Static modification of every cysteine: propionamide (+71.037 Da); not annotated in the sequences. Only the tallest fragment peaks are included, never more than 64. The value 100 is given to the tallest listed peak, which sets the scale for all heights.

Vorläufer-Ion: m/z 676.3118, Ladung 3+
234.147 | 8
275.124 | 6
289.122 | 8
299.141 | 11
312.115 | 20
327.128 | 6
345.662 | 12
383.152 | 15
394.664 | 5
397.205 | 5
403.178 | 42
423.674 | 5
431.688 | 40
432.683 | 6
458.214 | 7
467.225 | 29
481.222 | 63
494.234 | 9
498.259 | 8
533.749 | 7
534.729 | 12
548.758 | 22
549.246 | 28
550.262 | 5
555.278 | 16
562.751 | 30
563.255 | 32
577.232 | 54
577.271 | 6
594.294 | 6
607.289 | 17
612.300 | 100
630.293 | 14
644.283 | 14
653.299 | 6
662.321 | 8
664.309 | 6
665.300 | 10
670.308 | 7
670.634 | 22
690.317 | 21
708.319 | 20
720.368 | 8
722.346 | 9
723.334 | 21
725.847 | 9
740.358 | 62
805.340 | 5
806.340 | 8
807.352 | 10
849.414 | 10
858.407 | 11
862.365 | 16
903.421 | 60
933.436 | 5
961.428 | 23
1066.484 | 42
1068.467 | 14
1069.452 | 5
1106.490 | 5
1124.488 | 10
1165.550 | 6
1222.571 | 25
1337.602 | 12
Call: CHAGHLN[Deamidated]GVYYQGGTYSK
Confidence: 99%
Other possibilities: none found
Calculated mass: 2025.9003 Da; Error: +6.5 ppm; Intensity explained: 79%; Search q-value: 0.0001; Source protein: Fibrinogen gamma chain (FGG, P02679); Location: 365-382; Observed mass: 2025.914 Da; Order not fixed by the main ion series: C1-H2, G4-H5, S17-K18
Ion assignments:
mz,ion
612.300,y6
481.222,b9++
740.358,y7
903.421,y8
577.232,b5
1066.484,y9
403.178,b7++
431.688,b8++
563.255,b10++ M+1
562.751,b10++
1222.571,y11
961.428,b9
670.634,precursor-NH3+++
723.334,y7-NH3
690.317,b6
708.319,b12++
312.115,b2
862.365,b8
555.278,y5
383.152,b3
644.283,b11++
1337.602,y12
345.662,b6++
858.407,y16++
1124.488,b10
849.414,y16-H2O++
807.352,b15-NH3++
725.847,y13++
722.346,y7-H2O
289.122,b5++
498.259,y4
662.321,a6
234.147,y2
533.749,y9++
670.308,precursor-H2O+++
1165.550,y10
594.294,y6-H2O
394.664,b7-NH3++
805.340,b7
933.436,a9
397.205,y3
1106.490,b10-H2O

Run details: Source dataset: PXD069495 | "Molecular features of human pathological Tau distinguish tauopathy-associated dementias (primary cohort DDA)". The sample under study is from Homo sapiens. The sample: material: cerebral cortex; clinical group: chronic traumatic encephalopathy; extract: sarkosyl-insoluble fraction. Cleaved with trypsin. Instrument | timsTOF Pro.